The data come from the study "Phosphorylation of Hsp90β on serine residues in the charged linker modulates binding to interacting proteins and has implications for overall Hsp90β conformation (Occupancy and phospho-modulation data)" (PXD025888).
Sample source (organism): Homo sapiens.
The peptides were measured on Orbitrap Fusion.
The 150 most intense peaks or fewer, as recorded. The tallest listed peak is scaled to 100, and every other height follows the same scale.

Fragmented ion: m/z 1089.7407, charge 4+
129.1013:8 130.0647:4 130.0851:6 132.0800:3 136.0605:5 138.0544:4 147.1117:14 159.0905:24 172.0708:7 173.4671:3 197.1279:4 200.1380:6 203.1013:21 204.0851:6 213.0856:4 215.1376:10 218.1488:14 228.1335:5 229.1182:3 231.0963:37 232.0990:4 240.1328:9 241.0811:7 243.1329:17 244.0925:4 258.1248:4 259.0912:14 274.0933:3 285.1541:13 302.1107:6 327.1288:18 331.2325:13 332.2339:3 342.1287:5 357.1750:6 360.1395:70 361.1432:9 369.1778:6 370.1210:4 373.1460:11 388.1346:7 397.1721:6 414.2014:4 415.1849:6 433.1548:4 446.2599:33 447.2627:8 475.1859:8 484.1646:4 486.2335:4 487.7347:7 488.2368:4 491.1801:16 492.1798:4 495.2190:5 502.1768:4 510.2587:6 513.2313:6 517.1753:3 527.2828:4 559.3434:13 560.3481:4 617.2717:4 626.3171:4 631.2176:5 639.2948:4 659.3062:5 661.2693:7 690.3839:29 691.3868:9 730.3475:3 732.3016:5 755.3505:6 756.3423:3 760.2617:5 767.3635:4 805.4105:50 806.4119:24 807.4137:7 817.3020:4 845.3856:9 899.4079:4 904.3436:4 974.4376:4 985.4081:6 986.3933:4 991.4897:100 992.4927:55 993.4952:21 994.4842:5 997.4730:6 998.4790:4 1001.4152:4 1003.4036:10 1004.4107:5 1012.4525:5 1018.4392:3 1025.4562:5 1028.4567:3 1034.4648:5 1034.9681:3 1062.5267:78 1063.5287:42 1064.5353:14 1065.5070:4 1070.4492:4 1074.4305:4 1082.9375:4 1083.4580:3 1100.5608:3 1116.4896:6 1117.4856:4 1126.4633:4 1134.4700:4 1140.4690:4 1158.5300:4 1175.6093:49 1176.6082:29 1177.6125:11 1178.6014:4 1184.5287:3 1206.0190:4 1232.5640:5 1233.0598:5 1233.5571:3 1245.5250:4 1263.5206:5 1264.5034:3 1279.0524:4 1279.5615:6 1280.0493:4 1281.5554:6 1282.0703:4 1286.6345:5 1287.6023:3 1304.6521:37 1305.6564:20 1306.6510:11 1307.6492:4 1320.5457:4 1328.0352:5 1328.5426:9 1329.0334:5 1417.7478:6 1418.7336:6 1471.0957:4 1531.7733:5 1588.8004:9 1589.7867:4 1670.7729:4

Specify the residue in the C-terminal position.
K = lysine.

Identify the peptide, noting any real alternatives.
TEEMPNDSVLENKS[Phospho]LQENEEEEIGNLELAWDMLDLAK, 0.99

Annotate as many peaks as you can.
y1-H2O (129.1013); y1-NH3 (130.0851); y1 (147.1117); imm W (159.0905); int GN (172.0708); y2-H2O (200.1380); a2 (203.1013); b2-H2O (213.0856); int LE-CO (215.1376); y2 (218.1488); int NL (228.1335); int LD (229.1182); b2 (231.0963); b2+i (232.0990); int EE-H2O (241.0811); int LE (243.1329); int EN (244.0925); int AW (258.1248); int EE (259.0912); int IGN (285.1541); int WD (302.1107); int PND (327.1288); y3 (331.2325); y3+i (332.2339); b3-H2O (342.1287); int LEN (357.1750); b3 (360.1395); b3+i (361.1432); int EEE-H2O (370.1210); int AWD (373.1460); int EEE (388.1346); int EIGN (414.2014); int WDM (433.1548); y4 (446.2599); y4+i (447.2627); int DMLD (475.1859); int LAWD (486.2335); y8-NH3^2 (487.7347); y8-NH3^2+i (488.2368); b4 (491.1801); b4+i (492.1798); int ENEE (502.1768); int PNDSV (513.2313); int EEEE (517.1753); y5 (559.3434); y5+i (560.3481); int PNDSVL (626.3171); y6 (690.3839); y6+i (691.3868); y7 (805.4105); y7+i (806.4119); y7+2i (807.4137); b7 (817.3020); y8 (991.4897); y8+i (992.4927); y8+2i (993.4952); y8+3i (994.4842); b9 (1003.4036); b9+i (1004.4107); y9 (1062.5267); y9+i (1063.5287); y9+2i (1064.5353); b10 (1116.4896); b10+i (1117.4856); b19^2 (1134.4700); y10 (1175.6093); y10+i (1176.6082); y10+2i (1177.6125); y10+3i (1178.6014); b11 (1245.5250); b21^2 (1263.5206); b22-H3PO4^2 (1279.0524); b22-H3PO4^2+i (1279.5615); b22-H3PO4^2+2i (1280.0493); y11-H2O (1286.6345); y11 (1304.6521); y11+i (1305.6564); y11+2i (1306.6510); y11+3i (1307.6492); b22^2 (1328.0352); b22^2+i (1328.5426); b22^2+2i (1329.0334); y12 (1417.7478); y12+i (1418.7336); y13 (1531.7733); y14 (1588.8004); y14+i (1589.7867)

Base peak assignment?
m/z 991.4897 = y8; the last 8 residues (WDMLDLAK), charge 1+.

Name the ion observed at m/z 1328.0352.
It is b22^2 at m/z 1328.0352: the first 22 residues (TEEMPNDSVLENKSLQENEEEE), charge 2+.

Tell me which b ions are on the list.
b2, b3, b4, b7, b9, b10, b11, b19, b21 and b22.

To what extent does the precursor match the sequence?
The computed m/z is 1089.7419; the error is therefore -1.1 ppm.